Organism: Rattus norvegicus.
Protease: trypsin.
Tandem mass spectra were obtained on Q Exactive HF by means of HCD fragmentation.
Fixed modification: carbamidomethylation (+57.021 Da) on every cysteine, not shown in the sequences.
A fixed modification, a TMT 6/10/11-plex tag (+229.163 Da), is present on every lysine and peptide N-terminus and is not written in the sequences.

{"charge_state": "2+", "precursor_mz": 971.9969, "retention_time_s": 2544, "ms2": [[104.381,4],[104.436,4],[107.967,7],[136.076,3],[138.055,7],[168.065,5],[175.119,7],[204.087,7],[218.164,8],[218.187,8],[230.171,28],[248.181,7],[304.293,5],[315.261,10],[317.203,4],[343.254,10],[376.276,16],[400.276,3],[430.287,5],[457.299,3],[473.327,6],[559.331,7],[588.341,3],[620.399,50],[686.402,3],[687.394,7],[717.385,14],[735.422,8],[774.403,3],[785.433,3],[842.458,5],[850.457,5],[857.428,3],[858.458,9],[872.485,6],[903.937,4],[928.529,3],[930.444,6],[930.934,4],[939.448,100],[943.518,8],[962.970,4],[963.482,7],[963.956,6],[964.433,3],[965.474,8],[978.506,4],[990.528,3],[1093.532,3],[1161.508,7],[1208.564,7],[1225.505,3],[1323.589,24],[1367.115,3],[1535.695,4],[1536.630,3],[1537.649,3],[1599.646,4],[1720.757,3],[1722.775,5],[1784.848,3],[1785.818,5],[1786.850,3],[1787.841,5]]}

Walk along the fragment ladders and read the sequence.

The precursor, m/z 971.9969 with charge state 2+, has neutral mass 1941.979 Da.

y series from the C-terminal end, starting value H2O + H+ (19.018):
y1 376.276: +357.258 = K(+229.16)
y3 620.399: +244.123 = a gap consistent with F + P, or L/I + M
y4 735.422: +115.023 = D
y6 978.506: +243.084 = a gap consistent with D + Q, or E + N, or G + W
Gap from the last y ion to MH+: 964.48 = an unread stretch

Take a proton (1.007) as the start and read the b series from the N-terminus:
b1 317.203: +316.196 = S with the terminal +229.16
b2 430.287: +113.084 = L/I
b3 559.331: +129.044 = E
b4 687.394: +128.063 = Q
b5 850.457: +163.063 = Y
b6 965.474: +115.017 = D
b7 1093.532: +128.058 = Q
b8 1208.564: +115.032 = D
b9 1323.589: +115.025 = D
Taking water and the last b ion from MH+ leaves 601.39 = an unread stretch

What the steps support is SLEQYDQDD{244.123}K; they leave the rest open. I and L are not distinguished.

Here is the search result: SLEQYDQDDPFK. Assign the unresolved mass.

244.123 = PF (calculated 244.121)
Peptide mass: 1941.973 Da (calculated).

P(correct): 0.99
Peak identities:
ion	m/z
imm Y	136.076
cleaved tag	230.171
b1	317.203
y1	376.276
b2	430.287
b3	559.331
y3	620.399
b4	687.394
y4	735.422
b5	850.457
prec-NH3(2+)	963.482
b6	965.474
y6	978.506
b7	1093.532
b8	1208.564
b9	1323.589